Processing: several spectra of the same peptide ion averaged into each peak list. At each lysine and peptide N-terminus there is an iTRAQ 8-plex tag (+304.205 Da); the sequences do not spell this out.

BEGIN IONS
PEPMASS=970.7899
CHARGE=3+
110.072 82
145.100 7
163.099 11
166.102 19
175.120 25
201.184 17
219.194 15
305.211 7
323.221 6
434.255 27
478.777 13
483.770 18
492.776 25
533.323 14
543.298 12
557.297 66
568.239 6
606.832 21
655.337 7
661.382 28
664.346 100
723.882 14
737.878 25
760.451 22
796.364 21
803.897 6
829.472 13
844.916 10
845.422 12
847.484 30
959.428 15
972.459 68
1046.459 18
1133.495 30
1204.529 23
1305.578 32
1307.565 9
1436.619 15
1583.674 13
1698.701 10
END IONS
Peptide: EVQVSHEVDFMTASSYGSGMSTTR - almost certain
PTMs: only the fixed ones
Calculated mass: 2909.3478 Da
Matched intensity: 78%
Backbone bonds with an ion: 17 of 23
Source protein: Hypoxanthine phosphoribosyltransferase (hpt, P0A9M2)
Protein's organism: Escherichia coli
Order taken from the database: G17-T23
Assignments: 175.120 y1, 796.364 y8, 959.428 y9, 1046.459 y10, 1133.495 y11, 1204.529 y12, 1305.578 y13, 1436.619 y14, 1583.674 y15, 1698.701 y16, 434.255 b1, 533.323 b2, 661.382 b3, 760.451 b4, 847.484 b5, 492.776 b6^2, 557.297 b7^2, 606.832 b8^2, 664.346 b9^2, 737.878 b10^2, 829.472 b5-H2O, 483.770 b6-H2O^2, 655.337 b9-H2O^2, 844.916 b12-H2O^2, 110.072 immonium H, 305.211 whole tag, 845.422 b12-H2O^2 M+1

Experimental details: Sample source (organism): Escherichia coli. Fragmentation used: HCD.